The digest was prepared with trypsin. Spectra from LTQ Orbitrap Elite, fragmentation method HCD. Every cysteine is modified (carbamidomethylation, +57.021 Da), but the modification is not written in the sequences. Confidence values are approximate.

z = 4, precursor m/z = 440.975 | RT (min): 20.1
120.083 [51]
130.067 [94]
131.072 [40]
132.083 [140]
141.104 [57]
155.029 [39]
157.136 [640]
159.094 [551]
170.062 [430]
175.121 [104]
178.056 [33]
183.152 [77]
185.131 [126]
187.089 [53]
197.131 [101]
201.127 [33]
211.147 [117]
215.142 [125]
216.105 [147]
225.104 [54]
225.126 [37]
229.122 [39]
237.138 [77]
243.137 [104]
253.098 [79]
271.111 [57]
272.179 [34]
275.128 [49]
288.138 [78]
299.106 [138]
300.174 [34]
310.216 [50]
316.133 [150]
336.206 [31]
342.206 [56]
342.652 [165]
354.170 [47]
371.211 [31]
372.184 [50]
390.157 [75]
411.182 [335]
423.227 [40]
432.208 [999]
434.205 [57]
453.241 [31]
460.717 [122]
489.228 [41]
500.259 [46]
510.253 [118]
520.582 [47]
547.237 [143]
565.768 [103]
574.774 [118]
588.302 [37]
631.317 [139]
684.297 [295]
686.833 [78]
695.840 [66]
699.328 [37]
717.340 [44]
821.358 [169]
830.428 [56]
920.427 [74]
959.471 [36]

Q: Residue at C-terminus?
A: That is arginine (R).

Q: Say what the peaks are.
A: y1 +R at 175.121 | y3 +PC at 432.208 | y4 +D at 547.237 | y5 +H at 684.297 | y5++ at 342.652 | y6 +H at 821.358 | y6++ at 411.182 | y7 +V at 920.427 | y7++ at 460.717 | y8++ +V at 510.253 | y9++ +E at 574.774 | y10++ +I at 631.317 | y11++ +E at 695.840 | b2 +AL at 185.131 | b3 +W at 371.211 | b4 +E at 500.259 | y9-H2O++ at 565.768 | y11-H2O++ at 686.833 | a2 at 157.136 | internal-EV-CO at 201.127 | internal-EI-CO at 215.142 | internal-EI-H2O at 225.126 | internal-EV at 229.122 | internal-VH at 237.138 | internal-EI at 243.137 | internal-HD at 253.098 | internal-LW-CO at 272.179 | internal-HH at 275.128 | internal-WE-CO at 288.138 | internal-LW at 300.174 | internal-WE at 316.133 | internal-VVH at 336.206 | internal-IEV at 342.206 | internal-EIE-H2O at 354.170 | internal-EIE at 372.184 | internal-HHD at 390.157 | internal-VHHD at 489.228 | imm W at 159.094

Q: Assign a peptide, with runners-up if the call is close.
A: ALWEIEVVHHDPCR
Conf.: probable, 90%